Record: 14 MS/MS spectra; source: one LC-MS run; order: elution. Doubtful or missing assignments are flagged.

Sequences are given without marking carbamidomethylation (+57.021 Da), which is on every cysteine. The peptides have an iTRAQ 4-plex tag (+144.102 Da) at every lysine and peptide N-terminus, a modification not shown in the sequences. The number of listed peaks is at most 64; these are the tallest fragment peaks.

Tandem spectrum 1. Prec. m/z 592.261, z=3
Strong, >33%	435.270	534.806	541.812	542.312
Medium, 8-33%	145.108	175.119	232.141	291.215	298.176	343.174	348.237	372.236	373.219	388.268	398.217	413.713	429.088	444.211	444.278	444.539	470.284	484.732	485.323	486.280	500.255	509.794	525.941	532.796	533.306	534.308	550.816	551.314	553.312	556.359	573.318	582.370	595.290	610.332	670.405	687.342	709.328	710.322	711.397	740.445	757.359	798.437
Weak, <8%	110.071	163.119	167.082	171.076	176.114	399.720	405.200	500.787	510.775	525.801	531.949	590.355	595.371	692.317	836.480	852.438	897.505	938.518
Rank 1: AGVNSDS(+79.97)PNNCSGK
Probability correct: 95%
Peak identities: 291.215 is y1 | 348.237 is y2 | 435.270 is y3 | 595.290 is y4 | 372.236 is b3 | 486.280 is b4 | 573.318 is b5 | 692.317 is y5-NH3 | 757.359 is b7-H3PO4

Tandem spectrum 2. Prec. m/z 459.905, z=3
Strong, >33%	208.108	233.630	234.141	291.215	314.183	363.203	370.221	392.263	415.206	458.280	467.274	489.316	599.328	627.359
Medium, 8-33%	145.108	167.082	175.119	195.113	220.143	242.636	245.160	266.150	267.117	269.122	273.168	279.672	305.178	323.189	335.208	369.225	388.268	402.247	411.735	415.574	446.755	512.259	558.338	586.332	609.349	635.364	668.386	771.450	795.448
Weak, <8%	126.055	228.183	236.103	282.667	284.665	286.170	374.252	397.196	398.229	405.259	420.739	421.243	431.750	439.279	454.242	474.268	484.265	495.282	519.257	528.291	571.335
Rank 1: QPPPASS(+79.97)PTK
Probability correct: 95%
Peak identities: 291.215 is y1 | 392.263 is y2 | 489.316 is y3 | 245.160 is y3++ | 273.168 is b1 | 370.221 is b2 | 467.274 is b3 | 635.364 is b5 | 374.252 is y2-H2O | 558.338 is y4-H3PO4 | 279.672 is y4-H3PO4++ | 323.189 is y5-H3PO4++ | 439.279 is a3 | 266.150 is int(PPA) | 363.203 is int(PPPA) | 145.108 is tag ion

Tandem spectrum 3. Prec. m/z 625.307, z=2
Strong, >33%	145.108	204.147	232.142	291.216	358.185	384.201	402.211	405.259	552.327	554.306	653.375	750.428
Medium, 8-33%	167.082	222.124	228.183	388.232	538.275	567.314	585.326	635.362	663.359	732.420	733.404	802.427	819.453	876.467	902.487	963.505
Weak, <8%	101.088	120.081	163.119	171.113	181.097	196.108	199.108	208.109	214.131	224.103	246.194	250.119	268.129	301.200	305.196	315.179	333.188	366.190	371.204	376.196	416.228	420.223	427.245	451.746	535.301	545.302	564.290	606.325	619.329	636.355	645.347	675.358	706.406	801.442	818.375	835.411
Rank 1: STS(+79.97)PTFNK
Probability correct: 98%
Peak identities: 291.216 is y1 | 405.259 is y2 | 552.327 is y3 | 653.375 is y4 | 750.428 is y5 | 232.142 is b1 | 333.188 is b2 | 388.232 is y2-NH3 | 535.301 is y3-NH3 | 635.362 is y4-H2O | 732.420 is y5-H2O | 733.404 is y5-NH3 | 819.453 is y6-H3PO4 | 315.179 is b2-H2O | 402.211 is b3-H3PO4 | 204.147 is a1 | 305.196 is a2 | 171.113 is int(PT-CO) | 181.097 is int(PT-H2O) | 199.108 is int(PT) | 120.081 is Imm-F | 145.108 is tag ion

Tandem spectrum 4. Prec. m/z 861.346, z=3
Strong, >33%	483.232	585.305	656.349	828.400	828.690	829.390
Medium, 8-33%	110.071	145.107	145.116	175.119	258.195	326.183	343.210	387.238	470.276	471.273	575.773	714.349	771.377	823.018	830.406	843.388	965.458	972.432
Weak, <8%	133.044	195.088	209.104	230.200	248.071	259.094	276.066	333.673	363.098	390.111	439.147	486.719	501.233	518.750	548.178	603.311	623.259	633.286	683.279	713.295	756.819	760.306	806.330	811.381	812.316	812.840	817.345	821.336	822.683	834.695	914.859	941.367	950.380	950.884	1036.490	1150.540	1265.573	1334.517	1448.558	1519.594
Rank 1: IET(+79.97)DEEESCDNAHGDANQPAR
Probability correct: 99%
Peak identities: 175.119 is y1 | 343.210 is y3 | 471.273 is y4 | 585.305 is y5 | 656.349 is y6 | 771.377 is y7 | 828.400 is y8 | 965.458 is y9 | 483.232 is y9++ | 1036.490 is y10 | 518.750 is y10++ | 1150.540 is y11 | 575.773 is y11++ | 1265.573 is y12 | 633.286 is y12++ | 713.295 is y13++ | 756.819 is y14++ | 821.336 is y15++ | 950.380 is y17++ | 258.195 is b1 | 387.238 is b2 | 683.279 is b4 | 812.316 is b5 | 941.367 is b6 | 326.183 is y3-NH3 | 811.381 is y8-NH3 | 470.276 is b3-H3PO4 | 714.349 is b5-H3PO4 | 843.388 is b6-H3PO4 | 972.432 is b7-H3PO4 | 1334.517 is b10-H3PO4 | 1448.558 is b11-H3PO4 | 1519.594 is b12-H3PO4 | 914.859 is b15-H3PO4++ | 230.200 is a1 | 828.690 is precursor-H3PO4+++ | 195.088 is int(HG) | 209.104 is int(AH) | 248.071 is int(SC) | 259.094 is int(EE) | 276.066 is int(CD) | 363.098 is int(SCD) | 390.111 is int(CDN) | 110.071 is Imm-H | 133.044 is Imm-C(cam) | 950.884 is y17++ M+1

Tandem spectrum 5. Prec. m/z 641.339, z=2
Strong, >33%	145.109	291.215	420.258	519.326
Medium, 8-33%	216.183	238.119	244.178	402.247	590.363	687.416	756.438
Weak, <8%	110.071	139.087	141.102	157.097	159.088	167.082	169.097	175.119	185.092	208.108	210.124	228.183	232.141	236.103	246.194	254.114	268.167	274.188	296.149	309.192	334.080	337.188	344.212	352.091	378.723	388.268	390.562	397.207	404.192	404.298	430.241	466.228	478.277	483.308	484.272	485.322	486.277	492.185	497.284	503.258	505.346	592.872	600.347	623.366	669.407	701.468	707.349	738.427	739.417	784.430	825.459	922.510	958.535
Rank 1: VPSS(+79.97)PAVEK
Probability correct: 98%
Peak identities: 291.215 is y1 | 420.258 is y2 | 519.326 is y3 | 590.363 is y4 | 687.416 is y5 | 344.212 is y5++ | 244.178 is b1 | 274.188 is y1-NH3 | 402.247 is y2-H2O | 669.407 is y5-H2O | 756.438 is y6-H3PO4 | 378.723 is y6-H3PO4++ | 497.284 is b4-H3PO4 | 216.183 is a1 | 141.102 is int(PA-CO) | 157.097 is int(PS-CO) | 167.082 is int(PS-H2O) | 169.097 is int(PA) | 185.092 is int(PS) | 268.167 is int(PAV) | 334.080 is int(PSS(+79.97)-H2O) | 352.091 is int(PSS(+79.97)) | 397.207 is int(PAVE) | 145.109 is tag ion

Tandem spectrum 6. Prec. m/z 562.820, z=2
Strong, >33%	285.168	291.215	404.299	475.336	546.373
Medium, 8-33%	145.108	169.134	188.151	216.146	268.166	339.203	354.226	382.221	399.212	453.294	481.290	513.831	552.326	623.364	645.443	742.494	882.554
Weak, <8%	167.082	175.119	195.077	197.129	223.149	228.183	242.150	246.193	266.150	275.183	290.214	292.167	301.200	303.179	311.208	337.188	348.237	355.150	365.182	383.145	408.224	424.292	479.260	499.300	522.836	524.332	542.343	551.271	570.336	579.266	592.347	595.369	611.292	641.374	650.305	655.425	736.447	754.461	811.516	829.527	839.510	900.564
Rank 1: AS(+79.97)PVAALK
Probability correct: 99%
Peak identities: 291.215 is y1 | 404.299 is y2 | 475.336 is y3 | 546.373 is y4 | 645.443 is y5 | 742.494 is y6 | 216.146 is b1 | 383.145 is b2 | 579.266 is b4 | 650.305 is b5 | 811.516 is y7-H3PO4 | 285.168 is b2-H3PO4 | 382.221 is b3-H3PO4 | 481.290 is b4-H3PO4 | 552.326 is b5-H3PO4 | 623.364 is b6-H3PO4 | 736.447 is b7-H3PO4 | 188.151 is a1 | 355.150 is a2 | 551.271 is a4 | 513.831 is precursor-H3PO4++ | 169.134 is int(PV-CO) | 197.129 is int(PV) | 242.150 is int(VAA) | 268.166 is int(PVA) | 339.203 is int(PVAA) | 145.108 is tag ion

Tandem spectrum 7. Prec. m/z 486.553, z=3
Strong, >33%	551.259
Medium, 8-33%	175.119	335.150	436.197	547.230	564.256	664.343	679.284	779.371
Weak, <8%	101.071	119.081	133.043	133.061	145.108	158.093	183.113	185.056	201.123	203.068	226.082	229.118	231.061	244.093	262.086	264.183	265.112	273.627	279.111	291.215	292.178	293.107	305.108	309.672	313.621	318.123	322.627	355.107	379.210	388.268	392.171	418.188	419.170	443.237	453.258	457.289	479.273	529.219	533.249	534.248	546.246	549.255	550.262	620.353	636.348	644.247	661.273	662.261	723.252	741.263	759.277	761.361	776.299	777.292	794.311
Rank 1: FSGDLDDQTCR
Probability correct: 99%
Peak identities: 175.119 is y1 | 335.150 is y2 | 436.197 is y3 | 564.256 is y4 | 679.284 is y5 | 794.311 is y6 | 292.178 is b1 | 379.210 is b2 | 551.259 is b4 | 664.343 is b5 | 779.371 is b6 | 158.093 is y1-NH3 | 318.123 is y2-NH3 | 418.188 is y3-H2O | 419.170 is y3-NH3 | 546.246 is y4-H2O | 547.230 is y4-NH3 | 273.627 is y4-H2O++ | 661.273 is y5-H2O | 662.261 is y5-NH3 | 776.299 is y6-H2O | 777.292 is y6-NH3 | 533.249 is b4-H2O | 761.361 is b6-H2O | 264.183 is a1 | 636.348 is a5 | 201.123 is int(DL-CO) | 203.068 is int(DD-CO) | 229.118 is int(DL) | 231.061 is int(DD) | 244.093 is int(DQ) | 262.086 is int(TC) | 101.071 is Imm-Q | 133.043 is Imm-C(cam) | 145.108 is tag ion

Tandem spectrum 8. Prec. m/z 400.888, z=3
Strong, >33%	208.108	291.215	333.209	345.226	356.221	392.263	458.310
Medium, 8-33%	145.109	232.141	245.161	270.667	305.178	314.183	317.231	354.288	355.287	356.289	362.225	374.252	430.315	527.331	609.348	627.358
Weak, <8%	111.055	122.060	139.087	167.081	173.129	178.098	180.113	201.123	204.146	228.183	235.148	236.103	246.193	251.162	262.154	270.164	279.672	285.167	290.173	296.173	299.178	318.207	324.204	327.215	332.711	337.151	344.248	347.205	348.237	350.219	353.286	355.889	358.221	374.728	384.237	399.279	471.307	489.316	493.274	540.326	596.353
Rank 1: SLLSS(+79.97)PTK
Probability correct: 95%
Next best: SLLS(+79.97)SPTK (confidence 5%)
Peak identities (top candidate): 291.215 is y1 | 392.263 is y2 | 489.316 is y3 | 245.161 is y3++ | 232.141 is b1 | 345.226 is b2 | 458.310 is b3 | 374.252 is y2-H2O | 471.307 is y3-H2O | 279.672 is y4-H3PO4++ | 327.215 is b2-H2O | 527.331 is b4-H2O | 204.146 is a1 | 317.231 is a2 | 430.315 is a3 | 173.129 is int(LS-CO) | 201.123 is int(LS) | 145.109 is tag ion

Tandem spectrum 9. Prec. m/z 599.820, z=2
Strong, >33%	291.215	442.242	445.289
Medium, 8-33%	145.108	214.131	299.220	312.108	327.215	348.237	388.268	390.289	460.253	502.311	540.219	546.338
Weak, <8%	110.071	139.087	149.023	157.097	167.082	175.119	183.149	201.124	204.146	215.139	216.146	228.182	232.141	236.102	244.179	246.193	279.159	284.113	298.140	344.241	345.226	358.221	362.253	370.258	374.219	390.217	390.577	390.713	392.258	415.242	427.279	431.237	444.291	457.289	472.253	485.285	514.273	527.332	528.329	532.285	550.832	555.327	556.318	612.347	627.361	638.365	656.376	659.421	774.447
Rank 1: S(+79.97)LDITPGK
Probability correct: 99%
Peak identities: 291.215 is y1 | 348.237 is y2 | 445.289 is y3 | 546.338 is y4 | 659.421 is y5 | 774.447 is y6 | 312.108 is b1 | 540.219 is b3 | 427.279 is y3-H2O | 528.329 is y4-H2O | 327.215 is b2-H3PO4 | 442.242 is b3-H3PO4 | 555.327 is b4-H3PO4 | 656.376 is b5-H3PO4 | 284.113 is a1 | 550.832 is precursor-H3PO4++ | 215.139 is int(IT) | 145.108 is tag ion

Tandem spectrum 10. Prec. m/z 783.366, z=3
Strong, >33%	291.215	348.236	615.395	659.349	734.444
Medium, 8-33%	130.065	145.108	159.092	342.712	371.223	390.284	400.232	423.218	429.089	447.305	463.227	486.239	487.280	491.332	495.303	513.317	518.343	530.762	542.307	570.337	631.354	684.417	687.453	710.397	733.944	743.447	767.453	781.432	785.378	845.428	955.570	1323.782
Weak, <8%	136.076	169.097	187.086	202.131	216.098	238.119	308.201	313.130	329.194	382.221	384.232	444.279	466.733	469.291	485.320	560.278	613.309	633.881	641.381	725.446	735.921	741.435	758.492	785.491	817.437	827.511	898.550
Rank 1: SSSGPVWSGASSACTS(+79.97)PAVGK
Probability correct: 95%
Peak identities: 291.215 is y1 | 348.236 is y2 | 447.305 is y3 | 518.343 is y4 | 615.395 is y5 | 308.201 is y5++ | 463.227 is b4 | 560.278 is b5 | 659.349 is b6 | 845.428 is b7 | 684.417 is y6-H3PO4 | 342.712 is y6-H3PO4++ | 631.354 is a6 | 817.437 is a7 | 169.097 is int(PA) | 216.098 is int(SGA) | 159.092 is Imm-W | 145.108 is tag ion

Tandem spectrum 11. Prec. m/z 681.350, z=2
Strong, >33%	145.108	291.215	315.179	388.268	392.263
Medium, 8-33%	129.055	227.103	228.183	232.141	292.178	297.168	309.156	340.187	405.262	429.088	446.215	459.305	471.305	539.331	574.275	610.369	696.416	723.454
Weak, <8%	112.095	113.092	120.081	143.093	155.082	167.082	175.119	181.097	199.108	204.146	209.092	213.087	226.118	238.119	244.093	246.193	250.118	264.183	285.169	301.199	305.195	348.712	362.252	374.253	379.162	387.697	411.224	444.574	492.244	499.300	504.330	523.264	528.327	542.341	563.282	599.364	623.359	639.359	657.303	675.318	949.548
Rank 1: ST(+79.97)PELAFTK
Probability correct: 98%
Peak identities: 291.215 is y1 | 392.263 is y2 | 539.331 is y3 | 610.369 is y4 | 723.454 is y5 | 949.548 is y7 | 232.141 is b1 | 374.253 is y2-H2O | 315.179 is b2-H3PO4 | 204.146 is a1 | 199.108 is int(PE-CO) | 209.092 is int(PE-H2O) | 227.103 is int(PE) | 340.187 is int(PEL) | 411.224 is int(PELA) | 120.081 is Imm-F | 145.108 is tag ion

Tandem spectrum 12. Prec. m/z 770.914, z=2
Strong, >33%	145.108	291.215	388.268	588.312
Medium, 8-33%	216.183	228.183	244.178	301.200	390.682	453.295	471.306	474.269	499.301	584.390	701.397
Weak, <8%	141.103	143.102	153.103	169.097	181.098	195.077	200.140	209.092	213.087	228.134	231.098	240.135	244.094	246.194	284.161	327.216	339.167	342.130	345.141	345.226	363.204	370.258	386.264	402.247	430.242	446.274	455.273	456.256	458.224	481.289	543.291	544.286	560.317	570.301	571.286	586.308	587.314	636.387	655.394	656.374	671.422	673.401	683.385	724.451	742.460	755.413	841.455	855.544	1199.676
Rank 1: VTENLASLT(+79.97)PK
Probability correct: 98%
Peak identities: 291.215 is y1 | 388.268 is y2 | 244.178 is b1 | 345.226 is b2 | 474.269 is b3 | 588.312 is b4 | 701.397 is b5 | 370.258 is y2-H2O | 471.306 is y3-H3PO4 | 584.390 is y4-H3PO4 | 671.422 is y5-H3PO4 | 742.460 is y6-H3PO4 | 855.544 is y7-H3PO4 | 1199.676 is y10-H3PO4 | 327.216 is b2-H2O | 456.256 is b3-H2O | 570.301 is b4-H2O | 571.286 is b4-NH3 | 683.385 is b5-H2O | 755.413 is b6-NH3 | 841.455 is b7-H2O | 216.183 is a1 | 446.274 is a3 | 560.317 is a4 | 673.401 is a5 | 200.140 is int(NL-CO) | 213.087 is int(TE-H2O) | 228.134 is int(NL) | 231.098 is int(TE) | 244.094 is int(EN) | 345.141 is int(TEN) | 458.224 is int(TENL) | 145.108 is tag ion

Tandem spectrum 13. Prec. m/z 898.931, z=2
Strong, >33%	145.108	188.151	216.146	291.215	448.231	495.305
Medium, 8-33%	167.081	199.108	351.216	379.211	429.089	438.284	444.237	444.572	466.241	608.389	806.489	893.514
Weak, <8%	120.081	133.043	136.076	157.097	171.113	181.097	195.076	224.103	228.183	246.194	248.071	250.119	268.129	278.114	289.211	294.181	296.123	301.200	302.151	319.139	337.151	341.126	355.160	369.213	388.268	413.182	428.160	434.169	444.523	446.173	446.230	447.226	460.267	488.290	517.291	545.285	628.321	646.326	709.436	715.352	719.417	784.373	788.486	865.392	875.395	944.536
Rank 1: AYS(+79.97)PTCSPTLGFK
Probability correct: 65%
Next best: AYSPT(+79.97)CSPTLGFK (confidence 30%)
Peak identities (top candidate): 291.215 is y1 | 438.284 is y2 | 495.305 is y3 | 608.389 is y4 | 709.436 is y5 | 806.489 is y6 | 893.514 is y7 | 216.146 is b1 | 379.211 is b2 | 788.486 is y6-H2O | 448.231 is b3-H3PO4 | 545.285 is b4-H3PO4 | 646.326 is b5-H3PO4 | 188.151 is a1 | 351.216 is a2 | 171.113 is int(LG) | 181.097 is int(PT-H2O) | 199.108 is int(PT) | 248.071 is int(CS) | 369.213 is int(PTLG) | 446.173 is int(PTCS) | 120.081 is Imm-F | 133.043 is Imm-C(cam) | 136.076 is Imm-Y | 145.108 is tag ion

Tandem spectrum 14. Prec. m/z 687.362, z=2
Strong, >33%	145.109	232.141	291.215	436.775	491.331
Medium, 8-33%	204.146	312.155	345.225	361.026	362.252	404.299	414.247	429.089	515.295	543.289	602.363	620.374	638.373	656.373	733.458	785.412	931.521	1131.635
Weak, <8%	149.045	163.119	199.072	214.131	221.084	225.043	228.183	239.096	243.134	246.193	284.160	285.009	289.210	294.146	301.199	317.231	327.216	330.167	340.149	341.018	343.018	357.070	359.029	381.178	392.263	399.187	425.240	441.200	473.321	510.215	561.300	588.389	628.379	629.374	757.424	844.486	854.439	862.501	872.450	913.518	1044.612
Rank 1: SLS(+79.97)ELESLK
Probability correct: 99%
Peak identities: 291.215 is y1 | 404.299 is y2 | 491.331 is y3 | 620.374 is y4 | 733.458 is y5 | 862.501 is y6 | 232.141 is b1 | 345.225 is b2 | 473.321 is y3-H2O | 602.363 is y4-H2O | 844.486 is y6-H2O | 931.521 is y7-H3PO4 | 1044.612 is y8-H3PO4 | 327.216 is b2-H2O | 414.247 is b3-H3PO4 | 543.289 is b4-H3PO4 | 656.373 is b5-H3PO4 | 785.412 is b6-H3PO4 | 872.450 is b7-H3PO4 | 204.146 is a1 | 317.231 is a2 | 638.373 is precursor-H3PO4++ | 243.134 is int(EL) | 312.155 is int(LES-H2O) | 330.167 is int(LES) | 145.109 is tag ion

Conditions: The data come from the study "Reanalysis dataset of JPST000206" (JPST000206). The sample under study is from Homo sapiens. The sample: strain: HCT116; material: cells; extract: IMAC phosphopeptide enrichment; itraq mix: metastatic clone (116, 117) and non-metastatic parent clone (114, 115). Cleaved with trypsin. Source instrument: LTQ Orbitrap Velos.